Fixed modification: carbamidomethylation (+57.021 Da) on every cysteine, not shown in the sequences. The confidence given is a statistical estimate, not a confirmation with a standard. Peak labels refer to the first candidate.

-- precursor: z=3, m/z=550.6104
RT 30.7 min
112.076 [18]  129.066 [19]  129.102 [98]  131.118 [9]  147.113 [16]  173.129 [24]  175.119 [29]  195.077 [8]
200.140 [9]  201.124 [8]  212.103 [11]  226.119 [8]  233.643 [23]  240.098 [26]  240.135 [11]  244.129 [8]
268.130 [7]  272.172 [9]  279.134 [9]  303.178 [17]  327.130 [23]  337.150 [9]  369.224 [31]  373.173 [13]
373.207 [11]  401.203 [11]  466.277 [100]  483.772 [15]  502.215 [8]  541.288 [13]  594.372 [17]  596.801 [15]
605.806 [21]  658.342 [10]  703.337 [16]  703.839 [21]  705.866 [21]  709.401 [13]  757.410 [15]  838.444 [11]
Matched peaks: 175.119 is y1 | 272.172 is y2 | 369.224 is y3 | 466.277 is y4 | 233.643 is y4++ | 594.372 is y5 | 709.401 is y6 | 838.444 is y7 | 483.772 is y8++ | 541.288 is y9++ | 605.806 is y10++ | 705.866 is y12++ | 240.098 is b2 | 327.130 is b3 | 596.801 is y10-H2O++ | 212.103 is a2 | 173.129 is internal SI-CO | 201.124 is internal SI | 244.129 is internal DK | 373.173 is internal EDK | 502.215 is internal EDKE
Ranked matches:
1) (-17.03)-QQSIEDKEDKPPPR: 99%
Molecular formula: C70H112N20O26
Calculated mass: 1648.8057 Da
Precursor mass error: +2.2 ppm
Protein match: Protein PRRC2B (PRRC2B, Q5JSZ5)
Residues: 478-491
Organism: Homo sapiens
Observed mass: 1648.809 Da
Order taken from the database: Q1-Q2

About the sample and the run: Sample organism: Homo sapiens. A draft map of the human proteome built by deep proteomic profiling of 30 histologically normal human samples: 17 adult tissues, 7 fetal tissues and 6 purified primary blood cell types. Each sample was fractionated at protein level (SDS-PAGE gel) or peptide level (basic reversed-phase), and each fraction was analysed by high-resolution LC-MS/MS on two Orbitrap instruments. Experimental condition: clinical group: histologically normal; time: adult; material: frontal cortex; extract: basic reversed-phase peptide fractionation; method: basic reversed-phase fractionation, LTQ Orbitrap Elite; fraction: 01. Cleavage enzyme: trypsin. The data were collected using HCD fragmentation.